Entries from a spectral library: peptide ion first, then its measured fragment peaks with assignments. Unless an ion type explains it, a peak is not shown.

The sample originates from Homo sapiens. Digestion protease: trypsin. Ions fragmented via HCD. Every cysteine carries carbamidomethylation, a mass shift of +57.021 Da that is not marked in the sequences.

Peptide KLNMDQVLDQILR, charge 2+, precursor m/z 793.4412
101.072 13 imm. Q
101.108 16 a1
104.053 10 imm. M
175.119 65 y1
199.181 26 internal IL-CO
224.176 15 b2-H2O
225.160 10 b2-NH3
227.176 26 internal IL
228.134 13 internal LN
242.186 23 b2
246.092 11 internal NM
288.203 21 y2
338.218 9 b3-H2O
339.203 22 b3-NH3
356.230 16 b3
401.288 11 y3
487.272 14 b4
529.346 86 y4
602.298 40 b5
644.374 39 y5
757.457 74 y6
784.436 22 precursor-H2O²⁺
784.924 71 precursor-NH3²⁺
829.428 16 b7
856.526 47 y7
967.560 14 y8-NH3
984.584 60 y8
1057.538 24 b9
1099.612 84 y9
1230.653 48 y10
1344.698 100 y11
1457.780 46 y12
Certainty: 99%

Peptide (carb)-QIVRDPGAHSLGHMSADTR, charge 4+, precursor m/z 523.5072
144.077 4 a1
155.082 2 internal PG
159.077 2 internal SA
172.072 11 b1
175.119 10 y1
259.141 4 y2-NH3
272.135 5 internal RD
276.167 100 y2
285.156 4 b2
363.177 4 internal PGAH
391.197 4 y3
409.184 4 y7²⁺
437.697 4 y8²⁺
462.234 9 y4
479.562 25 y14³⁺
484.286 4 internal IVRD
537.751 5 y10²⁺
549.263 43 y5
552.787 5 b10²⁺
606.285 4 y11²⁺
637.833 5 b12²⁺
638.327 26 b5-NH3
640.657 5 y18³⁺
655.353 86 b5
670.311 5 y13²⁺
680.302 29 y6
799.343 6 y7-H2O
817.368 2 y7
863.434 5 b8-NH3
874.379 9 y8
880.465 9 b8
987.466 5 y9
Certainty: 90%

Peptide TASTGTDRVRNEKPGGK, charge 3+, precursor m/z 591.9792
129.102 26 y1-H2O
130.087 8 y1-NH3
145.097 62 a2
147.113 10 y1
173.092 36 b2
186.124 3 y2-H2O
204.134 11 y2
258.145 4 internal EK
340.198 3 y4-H2O
358.208 28 y4
486.303 4 y5
523.272 9 b10²⁺
558.299 10 y16³⁺
570.835 34 y10²⁺
585.977 100 precursor-H2O³⁺
644.817 8 b12²⁺
645.316 8 b12²⁺ M+1
698.870 8 y13-NH3²⁺
699.864 4 b13-H2O²⁺
707.384 12 y13²⁺
708.864 29 b13²⁺
749.395 10 y14-NH3²⁺
757.906 15 y14²⁺
785.900 13 b15²⁺
792.414 26 y15-H2O²⁺
792.912 42 y15-NH3²⁺
801.422 98 y15²⁺
814.412 24 b16²⁺
828.435 8 y16-NH3²⁺
836.937 22 y16²⁺
Certainty: 99%